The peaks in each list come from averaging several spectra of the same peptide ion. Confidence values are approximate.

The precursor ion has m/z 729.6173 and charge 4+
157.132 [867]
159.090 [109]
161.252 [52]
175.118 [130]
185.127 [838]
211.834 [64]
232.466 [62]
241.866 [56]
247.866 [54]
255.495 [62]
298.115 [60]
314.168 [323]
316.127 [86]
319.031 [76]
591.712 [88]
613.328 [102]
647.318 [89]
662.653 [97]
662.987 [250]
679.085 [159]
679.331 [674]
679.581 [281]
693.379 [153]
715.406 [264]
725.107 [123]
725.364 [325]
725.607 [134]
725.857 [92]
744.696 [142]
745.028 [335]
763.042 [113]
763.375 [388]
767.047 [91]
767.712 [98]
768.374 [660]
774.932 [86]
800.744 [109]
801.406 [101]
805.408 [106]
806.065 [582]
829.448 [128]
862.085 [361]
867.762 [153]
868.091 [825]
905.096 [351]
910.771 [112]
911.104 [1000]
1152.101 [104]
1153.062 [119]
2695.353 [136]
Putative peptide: ALEWLADIW[Oxidation]WDDKKHYNPSLKDR
P(correct): 0.40
Alternative assignments: ALEWLADIWW[Oxidation]DDKKHYNPSLKDR - 0.40; ALEW[Oxidation]LADIWWDDKKHYNPSLKDR - 0.10; something else - 0.10
Too few site-determining ions to place the modification firmly.
Identified fragments, assuming the first:
m/z 157.13: a2
m/z 159.09: imm(W)
m/z 175.12: y1
m/z 185.13: b2
m/z 298.12: internal-EW-H2O
m/z 314.17: b3
m/z 316.13: internal-EW
m/z 613.33: b5
m/z 693.38: y11^2
m/z 715.41: y6
m/z 725.11: prec-H2O^4
m/z 725.36: prec-H2O^4 13C
m/z 725.61: prec-H2O^4 13C2
m/z 725.86: prec-H2O^4 13C3
m/z 744.70: y17^3
m/z 745.03: y17^3 13C
m/z 768.37: y18^3
m/z 806.07: y19^3
m/z 829.45: y7
m/z 868.09: y20^3
m/z 911.10: y21^3

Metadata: The spectra were recorded with HCD fragmentation.